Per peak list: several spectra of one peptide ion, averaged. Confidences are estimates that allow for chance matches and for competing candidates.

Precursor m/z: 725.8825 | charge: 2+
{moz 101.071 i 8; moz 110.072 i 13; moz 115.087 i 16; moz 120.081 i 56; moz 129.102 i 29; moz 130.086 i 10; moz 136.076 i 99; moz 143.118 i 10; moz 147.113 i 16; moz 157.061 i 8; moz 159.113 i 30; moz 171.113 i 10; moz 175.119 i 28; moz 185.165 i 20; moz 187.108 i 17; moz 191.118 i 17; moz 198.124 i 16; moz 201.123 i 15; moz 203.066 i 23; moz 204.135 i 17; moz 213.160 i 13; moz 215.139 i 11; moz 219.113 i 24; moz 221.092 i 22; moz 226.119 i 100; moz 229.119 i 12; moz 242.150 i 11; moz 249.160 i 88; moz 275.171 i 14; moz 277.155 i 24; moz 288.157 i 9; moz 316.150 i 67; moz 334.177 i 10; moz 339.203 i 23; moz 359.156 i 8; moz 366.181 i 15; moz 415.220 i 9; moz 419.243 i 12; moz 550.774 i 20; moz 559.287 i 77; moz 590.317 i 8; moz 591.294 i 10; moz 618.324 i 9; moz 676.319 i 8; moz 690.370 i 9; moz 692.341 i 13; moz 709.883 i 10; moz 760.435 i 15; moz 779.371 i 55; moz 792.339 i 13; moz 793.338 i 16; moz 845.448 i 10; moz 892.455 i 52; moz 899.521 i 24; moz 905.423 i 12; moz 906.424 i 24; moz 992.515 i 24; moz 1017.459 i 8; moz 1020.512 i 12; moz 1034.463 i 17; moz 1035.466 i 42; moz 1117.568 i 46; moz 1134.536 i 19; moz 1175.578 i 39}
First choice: AFFAN[Deamidated]PVLTGAVDK, probability 0.90
PTMs: deamidation on N5 | Chemical formula: C68H103N15O20 | Calculated mass: 1449.7504 Da | Cleavages seen: 6 of 13 | Taxon: Escherichia coli | Order not fixed by the main ion series: A4-N5, P6-L8, T9-D13
Identified fragments: 120.081 (imm(F)), 129.102 (y1-H2O), 130.086 (y1-NH3), 147.113 (y1), 191.118 (a2), 219.113 (b2), 366.181 (b3), 415.220 (y4-NH3), 590.317 (y6), 690.370 (y13++), 899.521 (y9)

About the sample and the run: Sample source (organism): Escherichia coli. The spectra were recorded with HCD fragmentation.